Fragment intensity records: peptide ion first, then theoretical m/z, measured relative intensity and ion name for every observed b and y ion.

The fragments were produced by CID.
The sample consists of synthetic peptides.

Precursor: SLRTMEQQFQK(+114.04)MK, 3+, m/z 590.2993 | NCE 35
201.123 10 b_2
229.640 3 b_4²⁺
260.649 11 y_3²⁺
278.153 47 y_2
295.160 3 b_5²⁺
324.679 5 y_4²⁺
357.224 28 b_3
359.681 13 b_6²⁺
398.213 16 y_5²⁺
423.711 34 b_7²⁺
458.272 11 b_4
462.242 18 y_6²⁺
487.740 72 b_8²⁺
520.291 61 y_3
526.271 31 y_7²⁺
561.274 98 b_9²⁺
589.313 2 b_5
590.793 1 y_8²⁺
625.303 25 b_10²⁺
648.350 87 y_4
656.313 7 y_9²⁺
706.837 11 y_10²⁺
718.355 57 b_6
746.372 90 b_11²⁺
784.887 29 y_11²⁺
795.418 100 y_5
811.893 34 b_12²⁺
841.429 3 y_12²⁺
846.414 32 b_7
923.477 28 y_6
974.472 22 b_8
1051.535 4 y_7
1121.541 5 b_9
1249.599 9 b_10

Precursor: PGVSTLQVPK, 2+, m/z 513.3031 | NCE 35
147.113 2 y_1
155.081 18 b_2
244.166 59 y_2
254.150 31 b_3
341.182 12 b_4
343.234 19 y_3
436.266 1 y_8²⁺
442.230 6 b_5
471.293 16 y_4
555.314 7 b_6
584.377 21 y_5
683.372 17 b_7
685.424 24 y_6
772.456 100 y_7
782.441 71 b_8
871.525 30 y_8
879.493 2 b_9
928.546 30 y_9

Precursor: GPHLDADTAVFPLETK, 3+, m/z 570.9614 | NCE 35
248.160 3 y_2
294.174 7 y_5²⁺
367.708 33 y_6²⁺
377.203 2 y_3
404.185 3 b_8²⁺
417.242 21 y_7²⁺
439.704 49 b_9²⁺
452.761 5 y_8²⁺
489.238 77 b_10²⁺
490.287 42 y_4
503.284 2 y_9²⁺
520.251 2 b_5
562.772 49 b_11²⁺
587.340 63 y_5
667.841 3 b_13²⁺
706.315 4 b_7
732.362 10 b_14²⁺
734.408 100 y_6
782.886 3 b_15²⁺
807.363 4 b_8
833.477 36 y_7
878.400 29 b_9
904.514 2 y_8
977.469 16 b_10
1124.537 2 b_11

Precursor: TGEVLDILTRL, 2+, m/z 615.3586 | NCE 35
288.119 12 b_3
387.187 8 b_4
389.251 12 y_3
471.803 2 y_8²⁺
500.271 12 b_5
502.335 19 y_4
536.324 12 y_9²⁺
549.811 100 b_10²⁺
564.835 1 y_10²⁺
728.383 10 b_7
730.446 24 y_6
841.467 9 b_8
843.530 22 y_7
942.514 12 b_9
1098.615 2 b_10

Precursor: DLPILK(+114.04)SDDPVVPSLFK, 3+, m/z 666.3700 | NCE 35
229.118 6 b_2
439.255 4 b_4
443.773 20 y_8²⁺
501.287 6 y_9²⁺
552.339 12 b_5
556.285 2 b_9²⁺
591.350 31 y_5
602.316 12 y_11²⁺
604.812 2 b_10²⁺
654.346 10 b_11²⁺
690.419 14 y_6
703.880 6 b_12²⁺
723.385 12 y_12²⁺
752.406 4 b_13²⁺
779.927 20 y_13²⁺
789.487 6 y_7
794.477 6 b_6
836.469 8 y_14²⁺
852.464 2 b_15²⁺
884.996 100 y_15²⁺
886.540 10 y_8
925.999 2 b_16²⁺
996.536 2 b_8
1001.567 2 y_9
1111.563 4 b_9

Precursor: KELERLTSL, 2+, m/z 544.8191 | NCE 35
219.134 12 y_2
258.145 7 b_2
320.182 4 y_3
371.229 6 b_3
435.756 27 b_7²⁺
479.272 25 b_8²⁺
500.271 6 b_4
589.367 18 y_5
656.373 6 b_5
718.409 25 y_6
769.457 9 b_6
831.493 94 y_7
870.504 9 b_7
960.536 100 y_8

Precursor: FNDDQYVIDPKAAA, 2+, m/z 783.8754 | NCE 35
262.119 2 b_2
343.198 1 y_7²⁺
360.224 5 y_4
377.146 2 b_3
457.277 100 y_5
492.173 6 b_4
572.304 56 y_6
595.806 4 y_11²⁺
620.231 9 b_5
653.320 2 y_12²⁺
668.314 4 b_11²⁺
685.388 42 y_7
703.833 13 b_12²⁺
710.341 3 y_13²⁺
739.352 51 b_13²⁺
882.363 20 b_7
947.520 16 y_9
995.447 33 b_8
1075.578 7 y_10
1110.474 50 b_9
1190.605 4 y_11
1305.632 6 y_12
1335.622 2 b_11

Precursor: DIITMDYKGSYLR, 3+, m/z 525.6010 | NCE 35
229.118 13 b_2
342.202 4 b_3
443.250 6 b_4
501.256 2 y_8²⁺
566.776 4 y_9²⁺
595.320 2 y_5
617.300 27 y_10²⁺
673.842 100 y_11²⁺

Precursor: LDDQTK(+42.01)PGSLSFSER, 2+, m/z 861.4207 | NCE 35
391.194 2 y_3
472.204 1 b_4
538.262 3 y_4
573.251 2 b_5
625.294 8 y_5
689.852 1 y_12²⁺
738.378 4 y_6
743.357 24 b_6
825.410 2 y_7
882.432 2 y_8
979.484 100 y_9
984.463 1 b_9
1097.547 3 b_10
1149.590 8 y_10
1184.579 1 b_11
1250.638 4 y_11
1331.648 1 b_12

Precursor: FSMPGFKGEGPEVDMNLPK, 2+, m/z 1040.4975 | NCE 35
357.250 3 y_3
471.293 2 y_4
491.229 3 b_9²⁺
519.739 3 b_10²⁺
550.276 2 y_10²⁺
602.333 16 y_5
614.798 10 y_11²⁺
632.787 2 b_12²⁺
643.308 2 y_12²⁺
667.291 7 b_6
707.356 5 y_13²⁺
717.360 8 y_6
739.835 2 b_14²⁺
780.890 6 y_14²⁺
795.386 3 b_7
805.355 2 b_15²⁺
809.401 7 y_15²⁺
816.428 7 y_7
852.407 7 b_8
857.927 100 y_16²⁺
862.376 4 b_16²⁺
918.918 7 b_17²⁺
923.447 16 y_17²⁺
945.471 2 y_8
966.963 2 y_18²⁺
967.445 8 b_18²⁺
981.450 14 b_9
1042.524 2 y_9
1099.545 31 y_10
1228.588 7 y_11
1264.567 4 b_12
1285.609 44 y_12
1363.635 7 b_13
1413.704 12 y_13
1478.662 18 b_14
1560.773 2 y_14
1609.703 2 b_15
1617.794 3 y_15
1714.847 4 y_16
1723.745 3 b_16
1836.829 15 b_17
1933.882 1 b_18

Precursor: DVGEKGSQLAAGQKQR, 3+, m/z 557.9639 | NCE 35
215.103 8 b_2
272.124 2 b_3
303.178 9 y_2
308.680 4 y_5²⁺
344.198 11 y_6²⁺
379.717 11 y_7²⁺
401.167 8 b_4
431.272 8 y_3
436.259 8 y_8²⁺
457.733 8 b_9²⁺
493.251 9 b_10²⁺
500.288 4 y_9²⁺
528.770 8 b_11²⁺
529.262 9 b_5
543.804 13 y_10²⁺
572.315 34 y_11²⁺
616.353 25 y_5
636.363 30 y_12²⁺
687.390 32 y_6
700.884 11 y_13²⁺
729.395 100 y_14²⁺
749.386 6 b_15²⁺
758.427 15 y_7
801.374 13 b_8
871.511 2 y_8
914.458 4 b_9
985.495 4 b_10